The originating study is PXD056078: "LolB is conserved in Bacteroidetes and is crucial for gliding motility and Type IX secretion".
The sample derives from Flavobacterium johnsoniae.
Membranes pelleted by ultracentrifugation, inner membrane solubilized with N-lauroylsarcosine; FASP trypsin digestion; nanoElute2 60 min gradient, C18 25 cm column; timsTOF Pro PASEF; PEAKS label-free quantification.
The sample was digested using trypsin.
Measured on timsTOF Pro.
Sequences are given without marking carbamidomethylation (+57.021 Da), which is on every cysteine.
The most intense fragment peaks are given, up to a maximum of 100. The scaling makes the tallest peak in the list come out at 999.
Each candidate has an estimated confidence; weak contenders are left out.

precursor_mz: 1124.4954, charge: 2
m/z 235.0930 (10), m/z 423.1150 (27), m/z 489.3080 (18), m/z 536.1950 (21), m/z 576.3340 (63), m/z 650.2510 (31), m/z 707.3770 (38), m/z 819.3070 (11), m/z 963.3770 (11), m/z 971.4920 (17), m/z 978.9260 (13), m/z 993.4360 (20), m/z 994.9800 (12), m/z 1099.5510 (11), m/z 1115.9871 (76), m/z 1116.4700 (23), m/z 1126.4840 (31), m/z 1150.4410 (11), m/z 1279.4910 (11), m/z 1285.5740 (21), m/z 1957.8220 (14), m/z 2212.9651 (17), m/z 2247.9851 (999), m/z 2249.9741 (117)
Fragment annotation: 489.3080 -> y4, 576.3340 -> y5, 707.3770 -> y6, 971.4920 -> y8, 1099.5510 -> y9, 423.1150 -> b3, 536.1950 -> b4, 650.2510 -> b5, 963.3770 -> b8, 235.0930 -> a2, 1115.9871 -> precursor-NH3++, 2247.9851 -> precursor
Best match: MMCLNGQQGEQTYMSTLQK
P(correct): 0.99
Mods: only the fixed ones
Monoisotopic mass: 2246.9792 Da
Precursor mass error: -1.3 ppm
Share of listed intensity explained: 82%
Bond coverage: 9 of 18
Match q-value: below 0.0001
Protein match: Heat shock protein HslJ (SAMN05444388_102316, A0A1M5IZ63)
Position in protein: 99-117
Precursor neutral mass: 2246.976 Da
Stretches of unproven order: M1-C3, G6-Q8, G9-E10, T12-Y13, T16-K19